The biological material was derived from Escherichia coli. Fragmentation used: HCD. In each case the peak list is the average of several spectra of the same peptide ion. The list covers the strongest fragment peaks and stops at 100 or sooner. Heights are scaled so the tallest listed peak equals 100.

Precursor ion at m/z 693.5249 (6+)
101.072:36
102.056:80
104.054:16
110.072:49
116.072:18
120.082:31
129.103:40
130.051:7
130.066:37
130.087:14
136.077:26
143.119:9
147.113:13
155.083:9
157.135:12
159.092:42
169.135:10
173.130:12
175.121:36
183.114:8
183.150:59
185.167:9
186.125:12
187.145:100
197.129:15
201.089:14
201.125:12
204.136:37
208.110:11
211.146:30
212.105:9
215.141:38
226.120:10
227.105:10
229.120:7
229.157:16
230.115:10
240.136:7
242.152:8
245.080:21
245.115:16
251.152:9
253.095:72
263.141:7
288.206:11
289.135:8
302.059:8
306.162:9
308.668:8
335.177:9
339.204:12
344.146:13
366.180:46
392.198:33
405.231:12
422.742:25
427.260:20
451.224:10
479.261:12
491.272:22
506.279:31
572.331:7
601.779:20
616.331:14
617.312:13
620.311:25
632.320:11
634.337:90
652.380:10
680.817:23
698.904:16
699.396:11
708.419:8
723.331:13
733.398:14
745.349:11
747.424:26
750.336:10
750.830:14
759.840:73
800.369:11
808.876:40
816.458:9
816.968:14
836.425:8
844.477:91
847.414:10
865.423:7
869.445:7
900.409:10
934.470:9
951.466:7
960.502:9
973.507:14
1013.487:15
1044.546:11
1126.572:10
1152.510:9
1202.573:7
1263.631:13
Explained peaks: y1 +K = 147.113 | y2 +G = 204.136 | y3 +M = 335.177 | y4 +G = 392.198 | y5 +V = 491.272 | y6 +E = 620.311 | y7 +L = 733.398 | y23+++ = 836.425 | b2 +QP = 226.120 | b3 +L = 339.204 | y1-H2O = 129.103 | y1-NH3 = 130.087 | y2-H2O = 186.125 | y12-H2O = 1202.573 | b2-H2O = 208.110 | b4-NH3 = 451.224 | b12-NH3++ = 652.380 | b13-H2O++ = 708.419 | b15-H2O++ = 816.458 | b15-NH3++ = 816.968 | a1 = 101.072 | imm E = 102.056 | imm M = 104.054 | imm H = 110.072 | imm W = 159.092
Leading candidate: QPLEVVRDKLAAITDWTAENVHHAIQATADELEVGMGK
Assignment confidence: 90%
Mods: none
Calculated monoisotopic mass: 4155.1059 Da
Intensity explained: 26%
Bonds covered: 10 of 37
From protein: Glutamate--tRNA ligase (gltX, P04805)
Taxon: Escherichia coli